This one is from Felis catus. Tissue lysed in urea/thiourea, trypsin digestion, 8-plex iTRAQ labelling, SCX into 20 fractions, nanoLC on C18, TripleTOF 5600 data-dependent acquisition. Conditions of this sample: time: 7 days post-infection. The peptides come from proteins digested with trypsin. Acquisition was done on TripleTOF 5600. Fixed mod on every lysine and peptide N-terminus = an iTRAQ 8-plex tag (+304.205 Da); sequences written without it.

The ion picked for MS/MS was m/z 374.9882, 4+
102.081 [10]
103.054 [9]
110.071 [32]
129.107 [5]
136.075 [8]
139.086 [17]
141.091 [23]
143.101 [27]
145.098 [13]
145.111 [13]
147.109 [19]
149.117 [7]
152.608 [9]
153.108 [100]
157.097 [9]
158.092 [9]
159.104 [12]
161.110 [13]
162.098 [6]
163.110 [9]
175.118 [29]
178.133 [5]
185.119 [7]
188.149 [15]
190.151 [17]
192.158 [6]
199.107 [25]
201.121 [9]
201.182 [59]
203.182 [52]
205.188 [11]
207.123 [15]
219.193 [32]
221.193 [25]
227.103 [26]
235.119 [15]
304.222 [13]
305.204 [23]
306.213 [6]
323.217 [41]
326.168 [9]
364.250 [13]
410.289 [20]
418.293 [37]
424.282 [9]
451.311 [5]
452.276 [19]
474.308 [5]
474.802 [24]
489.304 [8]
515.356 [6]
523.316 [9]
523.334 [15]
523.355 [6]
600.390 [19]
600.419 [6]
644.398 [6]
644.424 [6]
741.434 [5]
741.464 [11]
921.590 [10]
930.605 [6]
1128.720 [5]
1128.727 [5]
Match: FPEVLKR 90%
Calculated mass: 1495.9336 Da | Error: -6.6 ppm | Matched intensity: 13% | Bond coverage: 4 of 6 | From protein: Creatine kinase B-type (CKB, A0ABI7XBY7) | Location: 391-397
Assignments: 175.118 y1, 474.802 y5(2+), 410.289 y4(2+), 452.276 b1, 523.334 y6(2+), 424.282 a1, 158.092 y1-NH3, 930.605 y5-H2O